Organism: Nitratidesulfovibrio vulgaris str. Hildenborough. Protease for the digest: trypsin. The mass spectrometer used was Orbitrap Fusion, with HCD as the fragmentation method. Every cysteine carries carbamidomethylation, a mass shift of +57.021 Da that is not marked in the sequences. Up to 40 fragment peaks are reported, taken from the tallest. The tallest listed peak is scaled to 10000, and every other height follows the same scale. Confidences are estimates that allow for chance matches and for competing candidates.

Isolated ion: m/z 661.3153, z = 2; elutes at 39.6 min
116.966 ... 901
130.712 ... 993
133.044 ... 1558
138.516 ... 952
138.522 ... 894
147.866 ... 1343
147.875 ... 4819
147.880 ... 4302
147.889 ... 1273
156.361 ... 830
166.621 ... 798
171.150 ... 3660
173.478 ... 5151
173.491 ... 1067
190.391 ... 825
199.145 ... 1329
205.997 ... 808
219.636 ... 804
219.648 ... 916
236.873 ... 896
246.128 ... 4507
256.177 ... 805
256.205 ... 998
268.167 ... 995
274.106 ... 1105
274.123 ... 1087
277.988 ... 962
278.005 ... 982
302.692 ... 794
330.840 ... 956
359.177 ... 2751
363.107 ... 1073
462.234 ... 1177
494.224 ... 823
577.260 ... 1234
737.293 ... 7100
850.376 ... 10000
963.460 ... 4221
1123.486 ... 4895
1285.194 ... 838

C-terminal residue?
Arginine, R.

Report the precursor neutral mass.
(m/z − 1.00728) × 2 = 1320.616 Da.

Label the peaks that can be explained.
{"y4": 462.234, "y5": 577.260, "y6": 737.293, "y7": 850.376, "y8": 963.460, "y9": 1123.486, "b2": 199.145, "b3": 359.177, "a2": 171.150, "int. CI-CO": 246.128, "int. DTG": 274.106, "int. CI": 274.123, "imm. C(cam)": 133.044}

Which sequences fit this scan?
VVCIICDTGER (99%)

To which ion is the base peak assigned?
The ion observed at m/z 850.376 is y7. It represents the last 7 residues (ICDTGER), charge 1+.